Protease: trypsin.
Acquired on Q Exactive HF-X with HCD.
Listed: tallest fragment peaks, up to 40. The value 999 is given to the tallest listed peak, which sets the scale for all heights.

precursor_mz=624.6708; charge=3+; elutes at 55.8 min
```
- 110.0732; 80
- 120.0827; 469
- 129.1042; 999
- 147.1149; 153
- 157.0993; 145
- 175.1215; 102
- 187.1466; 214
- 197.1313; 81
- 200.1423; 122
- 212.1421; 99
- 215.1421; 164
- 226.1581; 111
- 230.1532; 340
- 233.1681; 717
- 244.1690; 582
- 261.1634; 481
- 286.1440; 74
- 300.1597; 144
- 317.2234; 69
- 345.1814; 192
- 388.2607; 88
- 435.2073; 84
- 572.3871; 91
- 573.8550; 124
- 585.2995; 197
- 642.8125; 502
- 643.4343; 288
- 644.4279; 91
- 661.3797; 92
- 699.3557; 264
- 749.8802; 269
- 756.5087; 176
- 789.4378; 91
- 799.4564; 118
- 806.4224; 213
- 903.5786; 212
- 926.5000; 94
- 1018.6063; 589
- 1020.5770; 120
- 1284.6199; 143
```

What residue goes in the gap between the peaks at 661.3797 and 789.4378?
Taking the difference yields 128.0581, in agreement with glutamine (Q), residue mass 128.0586.

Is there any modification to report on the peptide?
Yes. To be listed: deamidation on N6.

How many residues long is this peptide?
16 residues long.

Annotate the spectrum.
{"110.07": "imm. H", "120.08": "imm. F", "175.12": "y1", "187.15": "internal IT-CO", "197.13": "internal IT-H2O", "215.14": "internal IT", "233.17": "a2", "261.16": "b2", "286.14": "internal LN[Deamidated]G", "435.21": "y3", "585.30": "y10^2", "642.81": "y11^2", "661.38": "y5", "699.36": "y12^2", "749.88": "y13^2", "789.44": "y6", "806.42": "y14^2", "926.50": "y7", "1284.62": "y11"}

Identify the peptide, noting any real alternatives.
LFITLN[Deamidated]GADHQLIMER (near certain)